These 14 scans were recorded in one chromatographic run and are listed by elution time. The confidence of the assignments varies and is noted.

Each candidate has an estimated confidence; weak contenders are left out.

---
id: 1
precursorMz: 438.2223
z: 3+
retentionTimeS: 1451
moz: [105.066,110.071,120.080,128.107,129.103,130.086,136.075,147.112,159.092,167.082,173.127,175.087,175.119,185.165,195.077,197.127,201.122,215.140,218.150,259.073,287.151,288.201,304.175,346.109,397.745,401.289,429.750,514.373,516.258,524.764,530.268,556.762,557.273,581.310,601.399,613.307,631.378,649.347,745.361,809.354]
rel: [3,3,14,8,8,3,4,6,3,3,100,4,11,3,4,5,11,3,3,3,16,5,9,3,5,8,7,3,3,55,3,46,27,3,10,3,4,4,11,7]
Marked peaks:
- 175.119: y1 +R
- 809.354: y6
- 556.762: y8++ +FR
- 613.307: y9++ +I
- 201.122: b2 +SI
- 745.361: y6-CH4SO
- 524.764: y8-CH4SO++
- 581.310: y9-CH4SO++
- 173.127: a2
- 304.175: FR internal
- 530.268: FRPE internal
- 120.080: Imm-F
Proposed peptide: SIFRPEFM(ox)NR
Estimated probability: 90%
Modified residues: oxidation on M8
Calculated mass: 1311.6394 Da

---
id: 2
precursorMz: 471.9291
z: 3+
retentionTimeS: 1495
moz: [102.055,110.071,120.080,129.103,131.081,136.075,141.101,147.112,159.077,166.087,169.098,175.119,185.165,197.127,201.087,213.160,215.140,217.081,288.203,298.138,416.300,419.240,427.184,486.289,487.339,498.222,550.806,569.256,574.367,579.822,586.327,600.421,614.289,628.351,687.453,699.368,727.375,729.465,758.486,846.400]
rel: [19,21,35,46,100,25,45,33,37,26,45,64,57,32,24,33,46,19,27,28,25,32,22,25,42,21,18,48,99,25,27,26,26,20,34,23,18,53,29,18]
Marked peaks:
- 175.119: y1 +R
- 288.203: y2 +L
- 487.339: y4 +KA
- 600.421: y5 +I
- 729.465: y6 +E
- 586.327: y11++
- 102.055: a1
- 215.140: a2
Proposed peptide: ELGEANAEIKALR
Estimated probability: 98%
Modified residues: none
Calculated mass: 1412.7623 Da

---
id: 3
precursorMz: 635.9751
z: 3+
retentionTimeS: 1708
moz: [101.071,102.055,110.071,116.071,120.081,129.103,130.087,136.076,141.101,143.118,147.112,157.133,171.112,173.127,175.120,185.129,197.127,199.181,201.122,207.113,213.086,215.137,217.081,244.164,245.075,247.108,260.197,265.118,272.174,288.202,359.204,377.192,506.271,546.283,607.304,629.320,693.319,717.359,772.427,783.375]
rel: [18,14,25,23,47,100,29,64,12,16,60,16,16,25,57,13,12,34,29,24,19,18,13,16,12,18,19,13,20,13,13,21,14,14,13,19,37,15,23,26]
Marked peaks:
- 175.120: y1 +R
- 288.202: y2 +L
- 546.283: y4 +EE
- 693.319: y5 +M(ox)
- 717.359: b6
- 607.304: b11++
- 629.320: y5-CH4SO
- 102.055: Imm-E
Proposed peptide: KTMEINPDNGIM(ox)EELR
Estimated probability: 90%
Modified residues: oxidation on M12
Calculated mass: 1904.8972 Da

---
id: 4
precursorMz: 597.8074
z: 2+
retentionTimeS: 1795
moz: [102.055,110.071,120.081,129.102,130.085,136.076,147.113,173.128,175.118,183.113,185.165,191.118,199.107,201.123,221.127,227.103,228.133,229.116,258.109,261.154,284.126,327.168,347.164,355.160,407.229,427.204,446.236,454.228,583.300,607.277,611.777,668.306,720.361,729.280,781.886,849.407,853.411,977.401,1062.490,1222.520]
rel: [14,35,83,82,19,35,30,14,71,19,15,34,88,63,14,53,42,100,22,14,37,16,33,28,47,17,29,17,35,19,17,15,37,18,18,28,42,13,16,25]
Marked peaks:
- 147.113: y1 +K
- 407.229: y3 +PY
- 853.411: y7
- 427.204: y7++
- 229.116: b2 +VE
- 129.102: y1-H2O
- 130.085: y1-NH3
- 201.123: a2
- 284.126: PDA internal
- 102.055: Imm-E
- 136.076: Imm-Y
Proposed peptide: VELPDAYPYK
Estimated probability: 90%
Modified residues: none
Calculated mass: 1193.5968 Da

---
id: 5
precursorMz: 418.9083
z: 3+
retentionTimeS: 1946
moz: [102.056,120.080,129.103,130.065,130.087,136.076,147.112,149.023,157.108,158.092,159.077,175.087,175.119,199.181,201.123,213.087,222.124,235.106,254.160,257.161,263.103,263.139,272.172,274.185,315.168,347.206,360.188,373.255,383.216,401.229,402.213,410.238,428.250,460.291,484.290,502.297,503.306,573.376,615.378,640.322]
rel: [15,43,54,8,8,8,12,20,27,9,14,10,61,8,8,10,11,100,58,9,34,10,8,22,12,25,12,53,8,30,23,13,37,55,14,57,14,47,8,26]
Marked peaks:
- 175.119: y1 +R
- 274.185: y2 +V
- 373.255: y3 +V
- 502.297: y4 +E
- 615.378: y5 +I
- 315.168: b3 +DAK
- 428.250: b4 +L
- 640.322: b6 +PD
- 157.108: y1-H2O
- 158.092: y1-NH3
- 257.161: y2-NH3
- 484.290: y4-H2O
- 410.238: b4-H2O
- 159.077: a2
- 102.056: Imm-E
Proposed peptide: DAKLPDIEVVR
Estimated probability: 99%
Modified residues: none
Calculated mass: 1253.6980 Da

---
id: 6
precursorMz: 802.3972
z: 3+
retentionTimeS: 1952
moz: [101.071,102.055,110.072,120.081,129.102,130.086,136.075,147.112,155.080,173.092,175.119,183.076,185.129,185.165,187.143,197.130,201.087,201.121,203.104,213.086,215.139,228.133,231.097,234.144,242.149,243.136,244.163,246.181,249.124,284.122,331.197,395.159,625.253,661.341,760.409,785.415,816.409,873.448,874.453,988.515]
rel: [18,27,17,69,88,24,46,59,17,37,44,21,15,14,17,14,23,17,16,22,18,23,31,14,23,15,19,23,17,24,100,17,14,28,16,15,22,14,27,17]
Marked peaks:
- 147.112: y1 +K
- 246.181: y2 +V
- 816.409: y15++
- 201.087: b2 +EA
- 129.102: y1-H2O
- 130.086: y1-NH3
- 183.076: b2-H2O
- 284.122: b3-H2O
- 102.055: a1
- 173.092: a2
- 101.071: Imm-Q
- 110.072: Imm-H
- 136.075: Imm-Y
Proposed peptide: EATETELALAEHQGNYM(ox)AAIVK
Estimated probability: 60%

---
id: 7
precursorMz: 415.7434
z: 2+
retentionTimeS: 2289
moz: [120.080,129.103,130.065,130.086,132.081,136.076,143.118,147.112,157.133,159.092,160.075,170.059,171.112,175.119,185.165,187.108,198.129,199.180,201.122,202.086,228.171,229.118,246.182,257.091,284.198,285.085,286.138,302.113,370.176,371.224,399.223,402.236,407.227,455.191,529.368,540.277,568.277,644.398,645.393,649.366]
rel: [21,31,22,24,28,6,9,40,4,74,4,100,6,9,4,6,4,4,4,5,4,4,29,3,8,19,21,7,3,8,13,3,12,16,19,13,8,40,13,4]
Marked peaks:
- 147.112: y1 +K
- 246.182: y2 +V
- 529.368: y5 +LGI
- 644.398: y6 +D
- 302.113: b2 +WD
- 129.103: y1-H2O
- 130.086: y1-NH3
- 228.171: y2-H2O
- 407.227: parent-NH3++
- 284.198: LGI internal
- 286.138: DLG internal
- 399.223: DLGI internal
- 159.092: Imm-W
Proposed peptide: WDLGIVK
Estimated probability: 99%
Modified residues: none
Calculated mass: 829.4698 Da

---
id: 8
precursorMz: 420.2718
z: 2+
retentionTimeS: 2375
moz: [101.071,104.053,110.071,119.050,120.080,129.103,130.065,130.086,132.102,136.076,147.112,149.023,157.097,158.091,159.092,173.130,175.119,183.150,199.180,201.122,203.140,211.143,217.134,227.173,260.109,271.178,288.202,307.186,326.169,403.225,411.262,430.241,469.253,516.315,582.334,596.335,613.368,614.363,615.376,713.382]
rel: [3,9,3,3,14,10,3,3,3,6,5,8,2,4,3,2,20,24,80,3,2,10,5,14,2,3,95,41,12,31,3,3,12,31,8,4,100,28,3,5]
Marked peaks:
- 175.119: y1 +R
- 288.202: y2 +L
- 403.225: y3 +D
- 516.315: y4 +L
- 613.368: y5 +P
- 307.186: y5++
- 227.173: b2 +LL
- 158.091: y1-NH3
- 271.178: y2-NH3
- 596.335: y5-NH3
- 199.180: a2
- 411.262: parent-H2O++
- 183.150: LP-CO internal
- 211.143: LP internal
- 326.169: PLD internal
Proposed peptide: LLPLDLR
Estimated probability: 80%

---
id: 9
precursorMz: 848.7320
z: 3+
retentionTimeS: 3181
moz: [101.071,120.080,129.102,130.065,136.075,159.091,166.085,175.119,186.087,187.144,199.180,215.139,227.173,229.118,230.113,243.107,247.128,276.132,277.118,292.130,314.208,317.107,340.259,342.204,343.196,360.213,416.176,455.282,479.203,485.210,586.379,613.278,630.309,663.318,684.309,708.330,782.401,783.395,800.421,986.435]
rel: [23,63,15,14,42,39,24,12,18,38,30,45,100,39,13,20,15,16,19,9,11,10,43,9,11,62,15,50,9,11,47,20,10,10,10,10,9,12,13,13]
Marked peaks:
- 166.085: y1 +F
- 215.139: b2 +TL
- 314.208: b3 +V
- 630.309: b6 +SND
- 800.421: b8 +VA
- 276.132: y2-H2O
- 277.118: y2-NH3
- 613.278: b6-NH3
- 782.401: b8-H2O
- 783.395: b8-NH3
- 187.144: a2
- 243.107: QGG internal
- 317.107: SND internal
- 416.176: VSND internal
- 101.071: Imm-Q
- 120.080: Imm-F
- 136.075: Imm-Y
- 159.091: Imm-W
Proposed peptide: TLVSNDVAPSNWQFGQTYQGGQF
Estimated probability: 60%

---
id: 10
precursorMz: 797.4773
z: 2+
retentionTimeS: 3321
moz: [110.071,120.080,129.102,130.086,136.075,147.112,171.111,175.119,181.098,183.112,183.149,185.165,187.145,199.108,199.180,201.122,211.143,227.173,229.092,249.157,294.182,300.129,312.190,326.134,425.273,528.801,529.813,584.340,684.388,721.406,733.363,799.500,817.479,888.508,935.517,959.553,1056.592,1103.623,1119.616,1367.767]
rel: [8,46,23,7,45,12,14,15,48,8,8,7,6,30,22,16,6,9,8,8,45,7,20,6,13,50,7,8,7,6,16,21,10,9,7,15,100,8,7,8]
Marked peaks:
- 147.112: y1 +K
- 1056.592: y10
- 528.801: y10++
- 1367.767: y13 +PTL
- 684.388: y13++
- 227.173: b2 +LI
- 425.273: b4 +PT
- 129.102: y1-H2O
- 130.086: y1-NH3
- 201.122: y2-NH3
- 199.180: a2
- 294.182: IPT-H2O internal
- 312.190: IPT internal
Proposed peptide: LIPTLPPLDITTTAK
Estimated probability: 90%
Modified residues: none
Calculated mass: 1592.9389 Da

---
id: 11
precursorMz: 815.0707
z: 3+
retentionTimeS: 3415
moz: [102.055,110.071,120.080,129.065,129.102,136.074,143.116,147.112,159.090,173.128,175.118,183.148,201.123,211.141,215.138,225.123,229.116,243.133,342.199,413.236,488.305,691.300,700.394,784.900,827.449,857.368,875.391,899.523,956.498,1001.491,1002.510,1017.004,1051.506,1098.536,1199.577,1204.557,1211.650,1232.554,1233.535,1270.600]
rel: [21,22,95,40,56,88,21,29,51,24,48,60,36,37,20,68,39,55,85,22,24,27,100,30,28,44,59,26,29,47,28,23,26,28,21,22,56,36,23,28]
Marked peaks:
- 175.118: y1 +R
- 700.394: y6
- 1001.491: y8 +WD
- 1211.650: y10 +PL
- 784.900: y13++ +PPY
- 691.300: b5
- 875.391: b7 +PS
- 1232.554: b10 +PPY
- 857.368: b7-H2O
- 102.055: a1
- 1204.557: a10
- 173.128: SL-CO internal
- 183.148: PL-CO internal
- 201.123: SL internal
- 211.141: PL internal
- 120.080: Imm-F
- 136.074: Imm-Y
- 159.090: Imm-W
Proposed peptide: ERFEEPSPPYPLWDPDSLIR
Estimated probability: 90%
Modified residues: none
Calculated mass: 2442.1856 Da

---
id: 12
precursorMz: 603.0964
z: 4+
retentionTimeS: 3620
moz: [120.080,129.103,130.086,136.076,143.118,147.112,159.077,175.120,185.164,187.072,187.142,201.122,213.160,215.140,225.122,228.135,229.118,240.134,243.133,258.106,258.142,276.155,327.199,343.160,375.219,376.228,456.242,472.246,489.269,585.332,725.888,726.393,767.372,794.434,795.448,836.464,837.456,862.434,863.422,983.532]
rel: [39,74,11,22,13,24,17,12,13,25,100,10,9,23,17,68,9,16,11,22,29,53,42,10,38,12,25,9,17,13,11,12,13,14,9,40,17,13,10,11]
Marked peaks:
- 147.112: y1 +K
- 836.464: y7
- 983.532: y8 +F
- 215.140: b2 +TL
- 129.103: y1-H2O
- 130.086: y1-NH3
- 585.332: y5-NH3
- 187.142: a2
- 228.135: GIG internal
- 343.160: DLN internal
- 456.242: TEKP internal
- 120.080: Imm-F
Proposed peptide: TLTEKPFGIGVVLAFPHDLNIK
Estimated probability: 60%

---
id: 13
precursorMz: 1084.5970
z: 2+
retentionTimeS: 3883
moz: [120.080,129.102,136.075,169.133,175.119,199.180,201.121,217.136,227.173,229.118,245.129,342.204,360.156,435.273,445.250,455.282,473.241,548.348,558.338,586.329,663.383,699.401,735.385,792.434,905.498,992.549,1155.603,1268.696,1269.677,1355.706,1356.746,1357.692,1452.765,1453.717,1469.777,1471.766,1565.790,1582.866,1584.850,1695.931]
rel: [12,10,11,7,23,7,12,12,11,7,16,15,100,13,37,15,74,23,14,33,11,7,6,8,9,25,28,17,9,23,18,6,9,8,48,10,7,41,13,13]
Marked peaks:
- 175.119: y1 +R
- 435.273: y3 +FL
- 548.348: y4 +I
- 663.383: y5 +D
- 992.549: y8 +SNK
- 1155.603: y9 +Y
- 1268.696: y10 +L
- 1355.706: y11 +S
- 1469.777: y12 +N
- 735.385: y12++
- 1582.866: y13 +I
- 1695.931: y14 +I
- 245.129: b2 +LM
- 360.156: b3 +D
- 473.241: b4 +I
- 586.329: b5 +I
- 699.401: b6 +I
- 1452.765: y12-NH3
- 217.136: a2
- 199.180: II-CO internal
- 201.121: SL internal
- 227.173: II internal
- 229.118: DI internal
- 455.282: DIII internal
- 120.080: Imm-F
- 136.075: Imm-Y
Proposed peptide: LMDIIINSLYSNKDIFLR
Estimated probability: 99%
Modified residues: none
Calculated mass: 2167.1711 Da

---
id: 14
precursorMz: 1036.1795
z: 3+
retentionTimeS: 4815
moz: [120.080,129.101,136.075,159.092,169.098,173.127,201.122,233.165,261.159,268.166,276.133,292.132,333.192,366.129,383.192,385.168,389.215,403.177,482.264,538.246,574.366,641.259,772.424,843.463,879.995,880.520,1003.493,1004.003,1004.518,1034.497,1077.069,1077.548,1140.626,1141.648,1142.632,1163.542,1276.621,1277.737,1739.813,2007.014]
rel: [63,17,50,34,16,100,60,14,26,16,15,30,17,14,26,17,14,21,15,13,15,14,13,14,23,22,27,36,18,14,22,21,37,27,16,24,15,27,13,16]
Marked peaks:
- 333.192: y2 +WK
- 574.366: y4 +KL
- 1034.497: y8
- 1163.542: y9 +E
- 1276.621: y10 +I
- 1003.493: y17++
- 201.122: b2 +SI
- 403.177: b4 +SD
- 129.101: y1-H2O
- 385.168: b4-H2O
- 173.127: a2
- 276.133: QF internal
- 389.215: QFL internal
- 120.080: Imm-F
- 136.075: Imm-Y
- 159.092: Imm-W
- 1004.003: y17++ isotope
Proposed peptide: SISDYQFLFPAVDFSLIESEEDKLWK
Estimated probability: 90%
Modified residues: none
Calculated mass: 3105.5223 Da
Taxon: Arabidopsis thaliana

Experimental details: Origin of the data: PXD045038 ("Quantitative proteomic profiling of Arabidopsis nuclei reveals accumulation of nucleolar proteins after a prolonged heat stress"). Organism of origin: Arabidopsis thaliana. The study asks how heat stress changes the nuclear proteome of Arabidopsis seedlings. Nuclei were isolated from 15-day-old Col-0 seedlings at 22 °C, after 37 °C for 4 h or 24 h, and after 24 h recovery at 22 °C, with three biological replicates each, and analysed by label-free quantification. Conditions of this sample: strain: Col-0; material: seedling nuclei; time: 15-day-old seedlings; medium: MS medium with 1% sucrose; extract: nuclear protein extract. Digestion of the proteins employed trypsin. Instrument used: Q Exactive Plus.